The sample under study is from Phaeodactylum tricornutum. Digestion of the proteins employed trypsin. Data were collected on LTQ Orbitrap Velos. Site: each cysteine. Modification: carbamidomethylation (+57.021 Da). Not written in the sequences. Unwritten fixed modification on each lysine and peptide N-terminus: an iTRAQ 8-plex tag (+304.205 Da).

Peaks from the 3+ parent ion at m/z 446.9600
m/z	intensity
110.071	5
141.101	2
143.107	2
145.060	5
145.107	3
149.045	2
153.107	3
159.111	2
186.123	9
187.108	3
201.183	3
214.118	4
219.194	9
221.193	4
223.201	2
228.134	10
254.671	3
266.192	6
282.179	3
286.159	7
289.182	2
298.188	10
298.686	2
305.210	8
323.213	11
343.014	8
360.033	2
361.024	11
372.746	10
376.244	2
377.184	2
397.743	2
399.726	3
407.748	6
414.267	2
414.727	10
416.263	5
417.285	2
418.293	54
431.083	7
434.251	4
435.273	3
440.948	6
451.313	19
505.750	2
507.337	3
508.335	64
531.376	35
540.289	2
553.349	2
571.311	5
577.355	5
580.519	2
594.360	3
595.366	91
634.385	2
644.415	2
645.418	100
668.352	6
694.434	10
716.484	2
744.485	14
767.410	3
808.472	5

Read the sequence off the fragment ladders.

Since the precursor at m/z 446.9600 has charge 3+, its neutral mass is 1337.858 Da.

y ladder, read from the C-terminal end, beginning with water plus a proton (19.018):
y1 451.313: +432.295 = K(+304.21)
y2 508.335: +57.022 = G
y3 595.366: +87.031 = S
y4 694.434: +99.068 = V
y5 808.472: +114.038 = N
The last y ion falls 530.39 short of MH+, which corresponds to a mass that would fit L/I + L/I, after taking off the terminal +304.21

Stepping through the b ions from the N-terminus, beginning from a proton (1.007):
b1 418.293: +417.286 = L/I with the terminal +304.21
b2 531.376: +113.083 = L/I
b3 645.418: +114.042 = N
b4 744.485: +99.067 = V
Interval from the last b ion to the full peptide (MH+ less H2O): 576.37 = unidentified residues

Assigned peptide LINVSGK, theoretical mass 1337.849 Da. Note that the steps do not separate L from I.

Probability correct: 90%
Fragment annotation: 645.42 b3, 595.37 y3, 508.34 y2, 418.29 b1, 531.38 b2, 451.31 y1, 744.49 b4, 228.13 int IN, 298.19 y3²⁺, 694.43 y4, 186.12 int NV-CO, 305.21 whole tag, 440.95 p-H2O³⁺, 577.36 y3-H2O, 145.06 int SG, 808.47 y5, 214.12 int NV, 187.11 int VS, 254.67 y2²⁺, 159.11 int VS-CO, 289.18 y3-H2O²⁺